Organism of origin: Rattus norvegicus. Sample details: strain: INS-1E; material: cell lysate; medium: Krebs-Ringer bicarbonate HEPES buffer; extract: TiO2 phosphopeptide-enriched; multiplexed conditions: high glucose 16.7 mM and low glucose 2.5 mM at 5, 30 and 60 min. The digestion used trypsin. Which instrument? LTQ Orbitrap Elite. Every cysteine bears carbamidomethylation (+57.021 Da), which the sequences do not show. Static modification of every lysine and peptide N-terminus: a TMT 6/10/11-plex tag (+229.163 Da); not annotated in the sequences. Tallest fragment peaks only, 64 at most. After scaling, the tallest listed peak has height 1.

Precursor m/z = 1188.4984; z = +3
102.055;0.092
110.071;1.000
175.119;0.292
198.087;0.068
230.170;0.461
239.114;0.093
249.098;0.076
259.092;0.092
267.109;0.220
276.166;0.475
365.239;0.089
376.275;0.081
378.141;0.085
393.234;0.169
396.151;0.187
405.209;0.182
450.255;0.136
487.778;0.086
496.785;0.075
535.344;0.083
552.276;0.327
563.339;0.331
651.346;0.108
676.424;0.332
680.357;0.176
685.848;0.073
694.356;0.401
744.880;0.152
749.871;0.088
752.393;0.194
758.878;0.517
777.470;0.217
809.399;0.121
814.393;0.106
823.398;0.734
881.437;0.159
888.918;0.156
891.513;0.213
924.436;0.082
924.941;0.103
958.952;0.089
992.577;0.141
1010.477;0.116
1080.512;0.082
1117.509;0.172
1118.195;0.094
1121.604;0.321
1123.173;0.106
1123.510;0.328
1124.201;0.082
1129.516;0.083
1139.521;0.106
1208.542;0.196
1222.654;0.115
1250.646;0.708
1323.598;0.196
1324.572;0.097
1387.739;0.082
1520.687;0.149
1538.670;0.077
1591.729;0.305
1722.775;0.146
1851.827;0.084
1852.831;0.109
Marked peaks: 175.119 [y1], 276.166 [y2], 405.209 [y3], 552.276 [y4], 651.346 [y5], 752.393 [y6], 881.437 [y7], 1010.477 [y8], 1139.521 [y9], 393.234 [b1], 450.255 [b2], 563.339 [b3], 676.424 [b4], 777.470 [b5], 891.513 [b6], 1121.604 [b8], 1250.646 [b9], 694.356 [b10²⁺], 758.878 [b11²⁺], 823.398 [b12²⁺], 888.918 [b13²⁺], 924.436 [b14²⁺], 1208.542 [y10-H3PO4], 685.848 [b10-NH3²⁺], 749.871 [b11-H2O²⁺], 814.393 [b12-H2O²⁺], 958.952 [b15-H3PO4²⁺], 365.239 [a1], 535.344 [a3], 1222.654 [a9], 239.114 [internal-EH-CO], 249.098 [internal-EH-H2O], 259.092 [internal-EE], 267.109 [internal-EH], 378.141 [internal-EEH-H2O], 396.151 [internal-EEH], 102.055 [imm E], 110.071 [imm H], 230.170 [intact tag], 924.941 [b14²⁺+i]
ID: YGLLTNTEEHEEMAS[Phospho]QDS[Phospho]EEETVFETR, probability 0.99
Modified residues: phosphorylation on S15 and phosphorylation on S18; Bonds covered: 22 of 26; Residues whose order the peaks leave open: T7-E8, S15-S18